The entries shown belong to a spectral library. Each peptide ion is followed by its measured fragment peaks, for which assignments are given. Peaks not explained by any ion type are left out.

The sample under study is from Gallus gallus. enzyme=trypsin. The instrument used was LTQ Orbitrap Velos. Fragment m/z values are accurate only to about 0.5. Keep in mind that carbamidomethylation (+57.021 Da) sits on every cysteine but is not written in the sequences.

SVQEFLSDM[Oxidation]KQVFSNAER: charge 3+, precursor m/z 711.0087
pk 315.36 4 <b3>
pk 375.32 4 <y3>
pk 444.26 6 <b4>
pk 489.16 11 <y4>
pk 573.33 11 <b5-H2O>
pk 576.32 27 <y5>
pk 577.34 10 <y5 isotope>
pk 591.35 9 <b5 or b10^2+>
pk 646.49 9 <b11-H2O^2+>
pk 655.48 15 <b11^2+>
pk 723.43 100 <y6>
pk 724.42 32 <y6 isotope>
pk 770.90 6 <y13^2+>
pk 822.50 17 <y7>
pk 823.58 7 <y7 isotope>
pk 950.58 5 <y8>
pk 973.25 10 <y16^2+>
Chance of being right: 99%